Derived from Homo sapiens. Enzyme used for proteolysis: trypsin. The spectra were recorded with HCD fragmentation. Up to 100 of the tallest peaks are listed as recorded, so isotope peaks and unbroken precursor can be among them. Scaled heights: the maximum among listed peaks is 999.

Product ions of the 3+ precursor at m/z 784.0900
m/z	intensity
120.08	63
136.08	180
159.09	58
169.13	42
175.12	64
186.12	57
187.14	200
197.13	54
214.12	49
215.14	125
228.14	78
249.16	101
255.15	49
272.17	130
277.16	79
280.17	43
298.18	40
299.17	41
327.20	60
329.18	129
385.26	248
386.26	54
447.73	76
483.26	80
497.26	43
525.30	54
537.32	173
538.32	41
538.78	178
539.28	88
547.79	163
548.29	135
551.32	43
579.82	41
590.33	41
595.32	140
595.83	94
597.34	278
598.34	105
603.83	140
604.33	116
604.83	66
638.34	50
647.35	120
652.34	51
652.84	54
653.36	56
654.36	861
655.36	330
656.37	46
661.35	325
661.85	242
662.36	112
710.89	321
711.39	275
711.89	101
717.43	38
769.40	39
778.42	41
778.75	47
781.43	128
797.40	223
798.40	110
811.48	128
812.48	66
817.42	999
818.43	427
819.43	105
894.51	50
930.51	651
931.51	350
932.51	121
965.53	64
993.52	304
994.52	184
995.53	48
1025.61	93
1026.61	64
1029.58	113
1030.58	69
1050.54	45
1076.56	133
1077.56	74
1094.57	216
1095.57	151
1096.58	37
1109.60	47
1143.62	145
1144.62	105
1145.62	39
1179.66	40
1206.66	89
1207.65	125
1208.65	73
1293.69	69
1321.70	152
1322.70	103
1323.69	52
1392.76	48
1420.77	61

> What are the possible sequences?
YGGIRSYPVTLNVLYGPDLPR, probability 99%

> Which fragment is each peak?
136.08 imm Y, 169.13 internal-PV-CO, 175.12 y1, 186.12 internal-NV-CO, 187.14 internal-TL-CO, 197.13 internal-PV, 214.12 internal-NV, 215.14 internal-TL, 228.14 internal-LN, 249.16 internal-LY-CO, 255.15 y2-NH3, 272.17 y2, 277.16 internal-LY, 280.17 internal-PVT-H2O, 298.18 internal-PVT, 299.17 y5^2, 327.20 internal-LNV, 329.18 internal-TLN, 385.26 y3, 386.26 y3 isotope, 447.73 b8^2, 497.26 b9^2, 525.30 internal-PVTLN, 538.78 b10-H2O^2, 539.28 b10-H2O^2 isotope, 547.79 b10^2, 548.29 b10^2 isotope, 595.32 b11-H2O^2, 595.83 b11-H2O^2 isotope, 597.34 y5, 598.34 y5 isotope, 652.34 b12-H2O^2, 652.84 b12-NH3^2, 654.36 y6, 655.36 y6 isotope, 656.37 y6 2nd isotope, 661.35 b12^2, 661.85 b12^2 isotope, 662.36 b12^2 2nd isotope, 710.89 b13^2, 711.39 b13^2 isotope, 711.89 b13^2 2nd isotope, 769.40 a7, 778.42 precursor-NH3^3, 778.75 precursor-NH3^3 isotope, 797.40 b7, 798.40 b7 isotope, 817.42 y7, 818.43 y7 isotope, 819.43 y7 2nd isotope, 930.51 y8, 931.51 y8 isotope, 932.51 y8 2nd isotope, 965.53 a9, 993.52 b9, 994.52 b9 isotope, 995.53 b9 2nd isotope, 1029.58 y9, 1030.58 y9 isotope, 1076.56 b10-H2O, 1077.56 b10-H2O isotope, 1094.57 b10, 1095.57 b10 isotope, 1096.58 b10 2nd isotope, 1143.62 y10, 1144.62 y10 isotope, 1145.62 y10 2nd isotope, 1179.66 a11, 1207.65 b11, 1208.65 b11 isotope, 1293.69 a12, 1321.70 b12, 1322.70 b12 isotope, 1323.69 b12 2nd isotope, 1420.77 b13

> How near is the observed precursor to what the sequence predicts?
Computed m/z 784.0900, giving 0.0 ppm error.

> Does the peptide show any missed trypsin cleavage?
missed=1; after R5.

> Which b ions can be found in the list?
b7, b8, b9, b10, b11, b12 and b13.

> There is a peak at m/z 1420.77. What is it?
At m/z 1420.77 the ion is b13, which denotes the first 13 residues (YGGIRSYPVTLNV), charge 1+.